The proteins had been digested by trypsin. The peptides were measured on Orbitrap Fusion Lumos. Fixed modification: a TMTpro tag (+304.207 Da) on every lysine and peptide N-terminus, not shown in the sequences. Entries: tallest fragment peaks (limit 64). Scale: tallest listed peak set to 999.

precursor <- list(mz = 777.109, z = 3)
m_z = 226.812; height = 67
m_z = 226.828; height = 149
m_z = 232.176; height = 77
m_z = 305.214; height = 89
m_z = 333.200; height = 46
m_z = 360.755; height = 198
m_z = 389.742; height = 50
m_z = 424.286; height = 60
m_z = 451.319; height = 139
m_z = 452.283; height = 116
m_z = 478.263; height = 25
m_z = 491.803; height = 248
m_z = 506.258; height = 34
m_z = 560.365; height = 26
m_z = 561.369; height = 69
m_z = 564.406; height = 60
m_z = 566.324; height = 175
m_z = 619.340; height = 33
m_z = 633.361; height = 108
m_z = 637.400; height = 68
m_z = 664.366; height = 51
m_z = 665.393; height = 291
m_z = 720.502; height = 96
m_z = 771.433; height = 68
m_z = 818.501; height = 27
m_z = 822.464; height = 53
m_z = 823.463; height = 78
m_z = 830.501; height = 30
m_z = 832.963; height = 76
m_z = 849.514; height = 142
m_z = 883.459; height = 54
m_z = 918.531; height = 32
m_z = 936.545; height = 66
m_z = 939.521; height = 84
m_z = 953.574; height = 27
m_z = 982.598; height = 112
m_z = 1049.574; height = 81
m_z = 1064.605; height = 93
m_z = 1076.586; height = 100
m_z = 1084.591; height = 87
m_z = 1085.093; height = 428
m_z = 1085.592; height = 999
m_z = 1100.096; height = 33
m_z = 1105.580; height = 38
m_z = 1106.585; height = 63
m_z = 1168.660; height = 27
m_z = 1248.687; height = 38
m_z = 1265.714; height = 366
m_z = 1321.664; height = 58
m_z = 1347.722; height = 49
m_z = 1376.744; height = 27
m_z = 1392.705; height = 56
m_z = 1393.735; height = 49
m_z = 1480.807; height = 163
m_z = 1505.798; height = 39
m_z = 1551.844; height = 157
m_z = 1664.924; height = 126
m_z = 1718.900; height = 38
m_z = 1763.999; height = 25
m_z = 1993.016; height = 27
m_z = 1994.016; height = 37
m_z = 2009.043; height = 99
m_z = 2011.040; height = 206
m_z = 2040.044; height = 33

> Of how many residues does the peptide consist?
It has 15 residues.

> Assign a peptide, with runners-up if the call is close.
- FNVLASQPADFDRIK	99%

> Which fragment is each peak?
305.214	whole tag
360.755	y3^2+
424.286	a1
451.319	y1
452.283	b1
491.803	y5^2+
564.406	y2
566.324	b2
633.361	y8^2+
637.400	a3
665.393	b3
720.502	y3
771.433	precursor-NH3^3+
818.501	y4-NH3
832.963	y12^2+
849.514	b5
883.459	b13^2+
918.531	b6-H2O
936.545	b6
939.521	y14^2+
982.598	y5
1064.605	b7
1168.660	y7
1248.687	y8-NH3
1265.714	y8
1347.722	b10
1376.744	y9-NH3
1480.807	y10
1551.844	y11
1664.924	y12
1763.999	y13

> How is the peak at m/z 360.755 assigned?
At m/z 360.755 the ion is y3^2+, which denotes the last 3 residues (RIK), charge 2+.